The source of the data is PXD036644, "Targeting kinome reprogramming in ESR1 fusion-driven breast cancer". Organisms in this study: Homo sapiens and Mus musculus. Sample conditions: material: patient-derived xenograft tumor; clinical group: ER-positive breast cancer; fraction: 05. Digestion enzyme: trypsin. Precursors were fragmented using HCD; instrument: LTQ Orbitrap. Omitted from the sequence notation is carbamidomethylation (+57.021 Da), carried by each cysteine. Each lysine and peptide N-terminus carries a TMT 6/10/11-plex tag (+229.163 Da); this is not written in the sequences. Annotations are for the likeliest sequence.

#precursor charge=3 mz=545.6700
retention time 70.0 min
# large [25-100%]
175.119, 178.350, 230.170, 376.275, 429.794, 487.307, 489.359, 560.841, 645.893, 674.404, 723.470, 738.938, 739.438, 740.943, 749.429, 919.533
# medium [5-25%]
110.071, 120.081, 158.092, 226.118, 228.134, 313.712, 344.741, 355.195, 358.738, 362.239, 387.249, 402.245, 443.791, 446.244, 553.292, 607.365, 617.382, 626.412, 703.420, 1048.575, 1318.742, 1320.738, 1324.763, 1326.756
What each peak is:
175.12	y1
402.25	y4
749.43	y7
919.53	y9
1048.58	y10
358.74	b2 2+
387.25	b3 2+
443.79	b4 2+
487.31	b5 2+
560.84	b6 2+
617.38	b7 2+
645.89	b8 2+
674.40	b9 2+
158.09	y1-NH3
228.13	int LGG
120.08	immonium F
230.17	cleaved tag
Best hit: KEGLSFLGGLR
Match probability: 0.99
Modifications: only the fixed ones; Intensity explained: 43%; Backbone bonds with an ion: 10 of 10